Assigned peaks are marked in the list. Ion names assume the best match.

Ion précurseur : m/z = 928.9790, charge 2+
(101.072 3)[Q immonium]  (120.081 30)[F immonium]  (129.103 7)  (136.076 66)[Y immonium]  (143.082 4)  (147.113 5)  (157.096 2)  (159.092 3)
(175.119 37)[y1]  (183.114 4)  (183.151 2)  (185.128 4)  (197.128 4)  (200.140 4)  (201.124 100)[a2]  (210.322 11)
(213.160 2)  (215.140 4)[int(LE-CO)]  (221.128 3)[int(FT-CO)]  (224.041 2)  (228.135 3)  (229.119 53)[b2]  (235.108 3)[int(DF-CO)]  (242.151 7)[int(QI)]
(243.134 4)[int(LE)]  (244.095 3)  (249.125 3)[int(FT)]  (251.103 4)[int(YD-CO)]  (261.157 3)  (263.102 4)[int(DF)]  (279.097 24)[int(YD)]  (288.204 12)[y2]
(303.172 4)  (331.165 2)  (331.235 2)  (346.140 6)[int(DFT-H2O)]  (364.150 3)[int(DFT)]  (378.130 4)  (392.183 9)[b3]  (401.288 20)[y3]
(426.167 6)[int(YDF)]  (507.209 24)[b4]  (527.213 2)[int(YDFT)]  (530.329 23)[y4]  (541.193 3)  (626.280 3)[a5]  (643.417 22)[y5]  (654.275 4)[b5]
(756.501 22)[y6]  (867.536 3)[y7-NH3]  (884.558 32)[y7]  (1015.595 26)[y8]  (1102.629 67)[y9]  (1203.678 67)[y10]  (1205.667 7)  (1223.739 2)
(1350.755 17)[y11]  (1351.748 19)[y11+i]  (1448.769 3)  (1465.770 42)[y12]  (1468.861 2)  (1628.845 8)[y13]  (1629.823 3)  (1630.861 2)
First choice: DIYDFTSMQILELIR (prob. 0.99)
Molecular formula: C84H133N19O26S
Error: +2.4 ppm
Explained intensity: 89%
Backbone bonds with an ion: 13 of 14
From protein: SPbeta prophage-derived uncharacterized protein YopR (yopR, O34558)
Observed mass: 1855.943 Da

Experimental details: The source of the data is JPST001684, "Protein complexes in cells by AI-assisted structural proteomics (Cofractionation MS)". The biological material was derived from Bacillus subtilis subsp. subtilis str. 168. Sample conditions: strain: 168. The proteins were cleaved with trypsin. Instrument used: Q Exactive.